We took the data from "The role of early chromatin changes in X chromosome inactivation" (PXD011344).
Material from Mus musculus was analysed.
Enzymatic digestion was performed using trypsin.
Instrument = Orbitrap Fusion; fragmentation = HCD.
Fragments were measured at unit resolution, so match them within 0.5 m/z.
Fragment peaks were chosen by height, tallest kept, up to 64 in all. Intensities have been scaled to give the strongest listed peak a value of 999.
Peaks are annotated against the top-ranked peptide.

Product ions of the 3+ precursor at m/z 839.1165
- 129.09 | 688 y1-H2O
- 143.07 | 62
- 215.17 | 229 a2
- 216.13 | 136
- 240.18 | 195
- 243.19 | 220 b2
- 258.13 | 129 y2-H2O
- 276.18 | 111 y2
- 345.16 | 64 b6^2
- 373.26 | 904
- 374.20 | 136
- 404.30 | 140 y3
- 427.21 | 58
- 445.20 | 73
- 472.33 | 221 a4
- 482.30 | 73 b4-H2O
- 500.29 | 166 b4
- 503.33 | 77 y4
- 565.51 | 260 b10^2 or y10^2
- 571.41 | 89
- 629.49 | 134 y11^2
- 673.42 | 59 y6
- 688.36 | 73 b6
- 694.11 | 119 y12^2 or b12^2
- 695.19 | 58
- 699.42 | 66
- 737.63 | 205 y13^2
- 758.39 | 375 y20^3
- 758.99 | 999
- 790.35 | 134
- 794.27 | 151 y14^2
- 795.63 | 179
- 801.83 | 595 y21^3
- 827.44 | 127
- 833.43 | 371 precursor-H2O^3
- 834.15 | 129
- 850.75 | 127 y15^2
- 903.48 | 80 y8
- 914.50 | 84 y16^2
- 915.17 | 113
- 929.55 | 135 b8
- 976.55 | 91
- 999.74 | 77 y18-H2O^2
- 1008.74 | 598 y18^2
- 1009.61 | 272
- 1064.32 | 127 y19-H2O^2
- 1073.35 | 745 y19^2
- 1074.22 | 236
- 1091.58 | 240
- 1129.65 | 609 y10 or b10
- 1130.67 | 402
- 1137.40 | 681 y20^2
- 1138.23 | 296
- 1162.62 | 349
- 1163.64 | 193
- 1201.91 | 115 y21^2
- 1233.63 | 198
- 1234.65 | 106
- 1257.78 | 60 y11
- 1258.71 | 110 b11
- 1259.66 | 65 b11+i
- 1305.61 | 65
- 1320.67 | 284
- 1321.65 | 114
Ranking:
1. IEKEGMQLISEKPETEAVVKEK (very high)
Chemical formula: C109H187N27O38S
Calculated monoisotopic mass: 2514.3251 Da
Precursor mass error: +1.0 ppm
Matched intensity: 56%
Source protein: Spectrin beta chain, non-erythrocytic 1 (Sptbn1, Q62261)
Location: 1333-1354